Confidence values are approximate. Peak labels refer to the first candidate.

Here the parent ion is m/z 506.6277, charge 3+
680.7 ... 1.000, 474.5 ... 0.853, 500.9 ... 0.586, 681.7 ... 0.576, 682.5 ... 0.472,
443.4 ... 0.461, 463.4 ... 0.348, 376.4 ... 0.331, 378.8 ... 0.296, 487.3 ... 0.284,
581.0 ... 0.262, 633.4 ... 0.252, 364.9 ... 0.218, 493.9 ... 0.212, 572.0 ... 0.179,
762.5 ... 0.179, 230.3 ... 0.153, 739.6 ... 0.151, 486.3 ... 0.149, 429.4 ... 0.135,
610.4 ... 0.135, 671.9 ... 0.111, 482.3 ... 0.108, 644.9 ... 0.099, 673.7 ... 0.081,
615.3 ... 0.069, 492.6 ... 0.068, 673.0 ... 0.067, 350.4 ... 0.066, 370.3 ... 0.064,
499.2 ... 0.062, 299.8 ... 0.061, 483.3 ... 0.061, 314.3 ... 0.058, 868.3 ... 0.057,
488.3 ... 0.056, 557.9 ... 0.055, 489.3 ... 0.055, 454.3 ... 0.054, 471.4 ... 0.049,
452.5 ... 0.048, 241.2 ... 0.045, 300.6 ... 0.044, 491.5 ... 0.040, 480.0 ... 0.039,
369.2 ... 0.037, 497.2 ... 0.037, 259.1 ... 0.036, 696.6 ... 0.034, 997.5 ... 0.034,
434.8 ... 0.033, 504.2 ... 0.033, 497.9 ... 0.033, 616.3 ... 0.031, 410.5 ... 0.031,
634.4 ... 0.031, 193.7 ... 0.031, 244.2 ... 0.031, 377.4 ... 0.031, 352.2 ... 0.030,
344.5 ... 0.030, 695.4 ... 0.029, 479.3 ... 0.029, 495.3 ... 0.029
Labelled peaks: 376.4: y1 +K[+229.1629] | 633.4: y3 +EQ | 762.5: y4 +E | 378.8: b4^2+ | 443.4: b5^2+ +E | 572.0: b7^2+ +EQ | 486.3: y2-H2O | 487.3: y2-NH3 | 482.3: b2-NH3 | 610.4: b3-NH3 | 471.4: a2 | 500.9: prec-H2O^3+ | 377.4: y1 13C | 488.3: y2-NH3 13C | 634.4: y3 13C
Rank 1: [+229.1629]-RLQEEEQK[+229.1629] 99%
PTMs: a TMT 6/10/11-plex tag on the N-terminus and a TMT 6/10/11-plex tag on K8
Mass error: -0.2 ppm
Matched intensity: 33%
Bond coverage: 3 of 7
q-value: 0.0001
Protein: Vang-like protein 2 (Vangl2, Q91ZD4)
Location: 372-379
Species: Mus musculus
Residues the ladder does not order: R1-E4, E6-Q7

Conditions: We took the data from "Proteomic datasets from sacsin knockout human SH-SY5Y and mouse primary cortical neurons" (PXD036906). The sample was prepared from Mus musculus. Protease for the digest: trypsin. Spectra were acquired by CID fragmentation. Fragment m/z values are accurate only to about 0.5.